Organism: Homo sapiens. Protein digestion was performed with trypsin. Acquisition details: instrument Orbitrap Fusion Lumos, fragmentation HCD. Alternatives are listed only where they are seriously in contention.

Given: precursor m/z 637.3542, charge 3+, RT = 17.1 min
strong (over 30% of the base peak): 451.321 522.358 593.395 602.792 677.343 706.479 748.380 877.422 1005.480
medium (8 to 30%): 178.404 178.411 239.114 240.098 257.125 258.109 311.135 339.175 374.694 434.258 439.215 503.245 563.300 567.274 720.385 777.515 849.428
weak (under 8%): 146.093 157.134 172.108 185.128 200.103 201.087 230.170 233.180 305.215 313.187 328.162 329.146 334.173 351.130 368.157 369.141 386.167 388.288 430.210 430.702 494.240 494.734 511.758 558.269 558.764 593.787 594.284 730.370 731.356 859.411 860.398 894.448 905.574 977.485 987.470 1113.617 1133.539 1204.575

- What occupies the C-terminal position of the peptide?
  The residue is lysine (K).

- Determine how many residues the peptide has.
  It has 12 residues.

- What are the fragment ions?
  y1 451.321, y2 522.358, y3 593.395, y4 706.479, y5 777.515, y6 905.574, b1 434.258, b2 563.300, b3 677.343, b4 748.380, b5 877.422, b6 1005.480, b7 1133.539, b8 1204.575, b4-H2O 730.370, b4-NH3 731.356, b5-H2O 859.411, b5-NH3 860.398, b6-H2O 987.470, a4 720.385, a5 849.428, a6 977.485, internal AL-CO 157.134, internal QA-CO 172.108, internal AL 185.128, internal QA 200.103, internal AE 201.087, internal EQ-H2O 240.098, internal QQ 257.125, internal EQ 258.109, internal AEQ-H2O 311.135, internal QAL 313.187, internal QQA 328.162, internal AEQ 329.146, internal EQQ-H2O 368.157, internal EQQ 386.167, cleaved tag 305.215

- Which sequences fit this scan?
    (+304.21)-EENAEQQALAAK(+304.21) - 0.99

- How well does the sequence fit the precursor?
  From the calculated m/z, 637.3540, an error of +0.3 ppm follows.

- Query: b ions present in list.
  b1, b2, b3, b4, b5, b6, b7 and b8.